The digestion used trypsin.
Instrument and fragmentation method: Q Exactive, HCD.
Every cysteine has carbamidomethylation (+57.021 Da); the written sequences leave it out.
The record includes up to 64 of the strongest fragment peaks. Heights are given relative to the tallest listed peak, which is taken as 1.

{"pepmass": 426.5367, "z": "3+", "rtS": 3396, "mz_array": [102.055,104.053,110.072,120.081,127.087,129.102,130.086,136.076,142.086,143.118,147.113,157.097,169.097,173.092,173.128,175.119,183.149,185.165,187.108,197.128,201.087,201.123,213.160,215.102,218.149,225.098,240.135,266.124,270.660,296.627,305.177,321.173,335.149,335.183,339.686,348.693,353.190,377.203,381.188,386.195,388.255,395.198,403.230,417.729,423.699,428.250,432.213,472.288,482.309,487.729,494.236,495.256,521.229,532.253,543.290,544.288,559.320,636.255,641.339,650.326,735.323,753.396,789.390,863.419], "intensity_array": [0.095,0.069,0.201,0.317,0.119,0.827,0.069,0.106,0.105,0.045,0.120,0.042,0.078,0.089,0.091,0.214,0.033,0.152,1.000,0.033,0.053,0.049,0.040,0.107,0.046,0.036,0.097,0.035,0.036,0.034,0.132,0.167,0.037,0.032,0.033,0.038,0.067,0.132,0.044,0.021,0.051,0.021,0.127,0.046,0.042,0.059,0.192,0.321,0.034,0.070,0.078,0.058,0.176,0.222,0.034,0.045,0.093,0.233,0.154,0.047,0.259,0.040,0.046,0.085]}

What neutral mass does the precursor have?
Evaluating 3 × (m/z − 1.00728) gives 1276.588 Da.

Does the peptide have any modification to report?
Negative.

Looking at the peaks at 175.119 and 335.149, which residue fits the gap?
Delta = 160.030; match: cysteine (C) with carbamidomethylation (residue mass 160.031).

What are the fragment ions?
102.06 Imm-E | 175.12 y1 | 187.11 a2 | 215.10 b2 | 335.15 y2 | 423.70 y6-NH3²⁺ | 428.25 internal-VAEK | 432.21 y6²⁺ | 487.73 y7-H2O²⁺ | 521.23 y3 | 532.25 y8²⁺ | 636.26 y4 | 735.32 y5 | 863.42 y6

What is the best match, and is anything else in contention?
DVAEKVDWCR
How sure: 99%